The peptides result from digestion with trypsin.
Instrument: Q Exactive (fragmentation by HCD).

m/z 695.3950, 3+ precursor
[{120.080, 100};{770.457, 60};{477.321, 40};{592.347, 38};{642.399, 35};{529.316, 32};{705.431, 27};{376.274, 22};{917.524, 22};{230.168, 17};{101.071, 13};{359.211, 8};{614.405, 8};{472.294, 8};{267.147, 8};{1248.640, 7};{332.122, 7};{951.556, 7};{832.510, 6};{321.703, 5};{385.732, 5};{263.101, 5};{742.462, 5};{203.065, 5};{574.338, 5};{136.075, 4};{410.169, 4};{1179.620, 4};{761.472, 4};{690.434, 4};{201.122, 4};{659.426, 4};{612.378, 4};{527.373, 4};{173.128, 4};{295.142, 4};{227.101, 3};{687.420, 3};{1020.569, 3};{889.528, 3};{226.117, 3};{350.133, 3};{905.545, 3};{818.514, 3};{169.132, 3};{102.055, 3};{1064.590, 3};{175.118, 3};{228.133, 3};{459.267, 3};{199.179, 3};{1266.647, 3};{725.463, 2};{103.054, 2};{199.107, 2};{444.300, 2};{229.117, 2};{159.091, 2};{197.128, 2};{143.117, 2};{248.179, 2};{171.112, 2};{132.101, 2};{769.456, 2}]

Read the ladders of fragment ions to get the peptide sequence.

Converting the precursor at m/z 695.3950 (3+) to neutral mass gives 2083.163 Da.

Beginning at water plus a proton (19.018), read the y ions from the C-terminus:
y1 376.274: +357.256 = K(+229.16)
y2 477.321: +101.047 = T
y3 592.347: +115.026 = D
y4 705.431: +113.084 = L/I
y5 818.514: +113.083 = L/I
y6 905.545: +87.031 = S
y7 1020.569: +115.024 = D
From the end of the y ladder to the whole peptide (MH+): 1063.60 = a stretch that the mass alone does not identify

b ladder as read from the N-terminus, with a proton (1.007) as the base:
b1 359.211: +358.204 = E with the terminal +229.16
b2 472.294: +113.083 = L/I
b3 529.316: +57.022 = G
b4 642.399: +113.083 = L/I
b5 770.457: +128.058 = Q
b6 917.524: +147.067 = F
b7 1064.590: +147.066 = F
b8 1179.620: +115.030 = D
b9 1266.647: +87.027 = S

The peptide comes out as [TMT6plex]-EIGIQFFDSLLDTK[TMT6plex], calculated mass 2083.161 Da. The masses do not tell L from I, so that choice is not read from the ladders.

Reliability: 0.99
Peak annotations:
| m/z | ion |
|---|---|
| 376.274 | y1 |
| 477.321 | y2 |
| 592.347 | y3 |
| 705.431 | y4 |
| 818.514 | y5 |
| 905.545 | y6 |
| 1020.569 | y7 |
| 359.211 | b1 |
| 472.294 | b2 |
| 529.316 | b3 |
| 642.399 | b4 |
| 770.457 | b5 |
| 917.524 | b6 |
| 1064.590 | b7 |
| 1179.620 | b8 |
| 1266.647 | b9 |
| 574.338 | y3-H2O |
| 687.420 | y4-H2O |
| 1248.640 | b9-H2O |
| 444.300 | a2 |
| 614.405 | a4 |
| 742.462 | a5 |
| 889.528 | a6 |
| 143.117 | int IG-CO |
| 171.112 | int IG |
| 173.128 | int SL-CO |
| 201.122 | int SL |
| 203.065 | int DS |
| 229.117 | int LD |
| 263.101 | int FD |
| 267.147 | int FF-CO |
| 295.142 | int FF |
| 332.122 | int FDS-H2O |
| 350.133 | int FDS |
| 410.169 | int FFD |
| 101.071 | imm. Q |
| 102.055 | imm. E |
| 120.080 | imm. F |
| 230.168 | intact tag |